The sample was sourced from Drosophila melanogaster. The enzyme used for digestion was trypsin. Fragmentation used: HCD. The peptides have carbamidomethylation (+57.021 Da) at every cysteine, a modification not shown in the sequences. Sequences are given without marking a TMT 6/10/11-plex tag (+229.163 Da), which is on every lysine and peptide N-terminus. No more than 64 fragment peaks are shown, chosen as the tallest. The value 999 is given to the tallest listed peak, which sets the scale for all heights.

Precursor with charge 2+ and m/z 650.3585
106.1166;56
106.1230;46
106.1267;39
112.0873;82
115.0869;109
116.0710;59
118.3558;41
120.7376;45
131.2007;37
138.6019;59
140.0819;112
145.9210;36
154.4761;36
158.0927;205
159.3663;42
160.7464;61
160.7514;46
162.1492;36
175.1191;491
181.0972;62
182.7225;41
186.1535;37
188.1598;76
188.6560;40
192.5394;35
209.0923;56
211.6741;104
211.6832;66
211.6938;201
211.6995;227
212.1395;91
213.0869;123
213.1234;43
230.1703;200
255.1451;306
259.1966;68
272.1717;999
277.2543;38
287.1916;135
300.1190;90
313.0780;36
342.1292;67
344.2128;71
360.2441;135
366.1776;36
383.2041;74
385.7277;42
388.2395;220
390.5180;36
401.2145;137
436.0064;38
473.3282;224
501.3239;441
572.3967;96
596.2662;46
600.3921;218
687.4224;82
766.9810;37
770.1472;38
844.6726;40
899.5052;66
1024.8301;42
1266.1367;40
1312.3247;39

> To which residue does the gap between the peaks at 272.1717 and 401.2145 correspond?
Gap of 129.0428 observed, consistent with residue mass 129.0426 for glutamate (E).

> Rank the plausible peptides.
GTLVSPDEPR
ID confidence: confident, 99%

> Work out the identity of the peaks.
175.1191 (y1), 272.1717 (y2), 401.2145 (y3), 287.1916 (b1), 388.2395 (b2), 501.3239 (b3), 600.3921 (b4), 687.4224 (b5), 899.5052 (b7), 158.0927 (y1-17), 255.1451 (y2-17), 383.2041 (y3-18), 596.2662 (y5-17), 259.1966 (a1), 360.2441 (a2), 473.3282 (a3), 572.3967 (a4), 213.0869 (PD internal), 300.1190 (SPD internal), 342.1292 (PDE internal), 112.0873 (imm(R-17)), 230.1703 (intact tag)